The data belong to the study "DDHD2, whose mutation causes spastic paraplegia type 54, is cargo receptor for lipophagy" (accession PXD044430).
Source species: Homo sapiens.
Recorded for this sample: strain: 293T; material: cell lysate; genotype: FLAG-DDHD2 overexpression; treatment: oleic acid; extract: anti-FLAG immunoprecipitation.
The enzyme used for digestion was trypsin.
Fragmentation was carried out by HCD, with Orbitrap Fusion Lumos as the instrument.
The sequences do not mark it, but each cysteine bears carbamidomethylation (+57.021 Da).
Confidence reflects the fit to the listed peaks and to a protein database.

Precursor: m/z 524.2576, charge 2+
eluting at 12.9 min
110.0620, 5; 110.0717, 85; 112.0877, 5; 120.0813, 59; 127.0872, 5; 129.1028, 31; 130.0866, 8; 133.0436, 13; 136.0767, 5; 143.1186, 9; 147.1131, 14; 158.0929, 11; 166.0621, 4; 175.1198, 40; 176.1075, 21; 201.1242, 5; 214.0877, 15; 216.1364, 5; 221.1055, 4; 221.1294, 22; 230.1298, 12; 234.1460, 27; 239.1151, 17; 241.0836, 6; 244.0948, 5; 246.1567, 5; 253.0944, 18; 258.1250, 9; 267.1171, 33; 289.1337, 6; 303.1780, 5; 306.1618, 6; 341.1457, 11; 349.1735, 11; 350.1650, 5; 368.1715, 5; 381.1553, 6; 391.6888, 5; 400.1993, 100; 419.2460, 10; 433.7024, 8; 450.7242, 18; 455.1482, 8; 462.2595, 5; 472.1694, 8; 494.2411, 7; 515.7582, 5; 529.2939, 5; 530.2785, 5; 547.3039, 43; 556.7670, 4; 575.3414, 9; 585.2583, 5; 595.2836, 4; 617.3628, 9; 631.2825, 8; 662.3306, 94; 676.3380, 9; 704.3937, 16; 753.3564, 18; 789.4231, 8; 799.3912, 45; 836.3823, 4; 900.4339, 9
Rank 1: FTHDQIMR (0.99)
Modified residues: none | Molecular formula: C45H70N14O13S | Calculated monoisotopic mass: 1046.4967 Da | Mass error: +3.7 ppm | Bonds covered: 7 of 7 | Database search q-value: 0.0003 | Neutral mass: 1046.501 Da | Order not shown by the fragments: none
What each peak is:
175.1198 → y(1) +R
306.1618 → y(2) +M
419.2460 → y(3) +I
547.3039 → y(4) +Q
662.3306 → y(5) +D
799.3912 → y(6) +H
400.1993 → y(6)(2+)
900.4339 → y(7) +T
450.7242 → y(7)(2+)
158.0929 → y(1)-NH3
289.1337 → y(2)-NH3
529.2939 → y(4)-H2O
530.2785 → y(4)-NH3
391.6888 → y(6)-NH3(2+)
368.1715 → b(3)-H2O
221.1294 → a(2)
221.1055 → internal TH-H2O
239.1151 → internal TH
244.0948 → internal DQ
253.0944 → internal HD
381.1553 → internal HDQ
494.2411 → internal HDQI
110.0717 → Imm-H
112.0877 → Imm-R-NH3
120.0813 → Imm-F